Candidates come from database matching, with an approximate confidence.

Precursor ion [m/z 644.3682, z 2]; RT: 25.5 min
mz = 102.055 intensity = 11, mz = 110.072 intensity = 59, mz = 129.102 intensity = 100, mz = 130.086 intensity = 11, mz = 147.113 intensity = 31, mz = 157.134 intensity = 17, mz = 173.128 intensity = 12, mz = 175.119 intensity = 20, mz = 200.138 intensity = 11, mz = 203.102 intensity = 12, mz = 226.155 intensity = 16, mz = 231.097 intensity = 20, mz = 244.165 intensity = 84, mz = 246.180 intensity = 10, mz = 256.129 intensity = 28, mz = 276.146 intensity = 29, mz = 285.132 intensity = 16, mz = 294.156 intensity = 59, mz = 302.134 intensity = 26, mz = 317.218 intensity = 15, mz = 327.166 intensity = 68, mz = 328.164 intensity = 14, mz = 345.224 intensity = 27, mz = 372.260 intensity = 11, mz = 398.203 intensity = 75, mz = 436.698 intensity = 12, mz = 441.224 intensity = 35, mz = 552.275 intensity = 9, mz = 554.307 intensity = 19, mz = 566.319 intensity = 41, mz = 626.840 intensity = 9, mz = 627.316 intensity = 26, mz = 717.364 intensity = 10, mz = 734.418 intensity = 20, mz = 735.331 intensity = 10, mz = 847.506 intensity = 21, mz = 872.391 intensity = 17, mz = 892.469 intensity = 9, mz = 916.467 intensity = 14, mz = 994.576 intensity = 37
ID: GVHFIYQAKPK
Estimated probability: 90%
Mods: none | Formula: C62H94N16O14 | Theoretical neutral mass: 1286.7135 Da | Matched intensity: 58% | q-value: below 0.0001
Fragment annotation: 110.07 (imm(H)), 129.10 (a2), 130.09 (y1-NH3), 147.11 (y1), 200.14 (AK internal), 226.16 (y2-H2O), 244.17 (y2), 276.15 (b3-H2O), 285.13 (HF internal), 294.16 (b3), 372.26 (y3), 441.22 (b4), 554.31 (b5), 566.32 (y9^2), 717.36 (b6), 734.42 (y6), 847.51 (y7), 916.47 (b8), 994.58 (y8)

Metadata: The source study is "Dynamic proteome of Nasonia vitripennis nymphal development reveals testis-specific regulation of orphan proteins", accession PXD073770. Species sampled: Nasonia vitripennis. Proteins were digested with trypsin. The spectra were recorded on Q Exactive HF.